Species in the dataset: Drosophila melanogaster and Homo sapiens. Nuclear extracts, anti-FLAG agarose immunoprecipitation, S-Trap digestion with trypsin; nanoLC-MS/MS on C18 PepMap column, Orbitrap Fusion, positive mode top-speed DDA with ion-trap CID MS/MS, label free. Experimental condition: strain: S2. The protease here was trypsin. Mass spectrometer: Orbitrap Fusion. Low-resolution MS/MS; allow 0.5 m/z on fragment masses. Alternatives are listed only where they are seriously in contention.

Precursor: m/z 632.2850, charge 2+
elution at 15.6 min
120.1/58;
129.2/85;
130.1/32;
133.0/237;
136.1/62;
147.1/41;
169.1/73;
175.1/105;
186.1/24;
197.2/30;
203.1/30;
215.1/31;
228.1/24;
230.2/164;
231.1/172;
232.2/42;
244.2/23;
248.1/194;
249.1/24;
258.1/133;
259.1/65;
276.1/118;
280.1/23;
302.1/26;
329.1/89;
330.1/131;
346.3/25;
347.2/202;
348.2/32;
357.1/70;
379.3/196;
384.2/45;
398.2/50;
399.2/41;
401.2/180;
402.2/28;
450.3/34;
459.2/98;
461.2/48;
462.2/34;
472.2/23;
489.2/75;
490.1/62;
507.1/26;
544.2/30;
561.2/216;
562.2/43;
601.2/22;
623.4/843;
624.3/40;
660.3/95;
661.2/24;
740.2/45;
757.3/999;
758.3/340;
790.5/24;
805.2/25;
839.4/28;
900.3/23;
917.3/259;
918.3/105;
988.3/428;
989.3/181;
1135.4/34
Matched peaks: [(175.1, "y_1 +R"), (401.2, "y_3 +PE"), (561.2, "y_4 +C[Carbamidomethyl]"), (660.3, "y_5 +V"), (757.3, "y_6 +P"), (379.3, "y_6^2+"), (917.3, "y_7 +C[Carbamidomethyl]"), (459.2, "y_7^2+"), (988.3, "y_8 +A"), (276.1, "b_2 +QF"), (347.2, "b_3 +A"), (507.1, "b_4 +C[Carbamidomethyl]"), (384.2, "y_3-NH3"), (544.2, "y_4-NH3"), (900.3, "y_7-NH3"), (258.1, "b_2-H2O"), (329.1, "b_3-H2O"), (330.1, "b_3-NH3"), (489.2, "b_4-H2O"), (248.1, "a_2"), (623.4, "parent-H2O^2+"), (120.1, "Imm-F"), (402.2, "y_3 M+1"), (562.2, "y_4 M+1"), (661.2, "y_5 M+1"), (758.3, "y_6 M+1"), (918.3, "y_7 M+1"), (989.3, "y_8 M+1")]
Possible sequences:
* QFAC[Carbamidomethyl]PVC[Carbamidomethyl]PER | confident, 99%
Mods: carbamidomethylation on C4 and carbamidomethylation on C7
Chemical formula: C53H82N16O16S2
Mass error: +1.5 ppm
Intensity explained: 74%
Bond coverage: 7 of 9
From protein: Zinc finger protein ZIPIC (ZIPIC, Q9VAB8)
Location: 311-320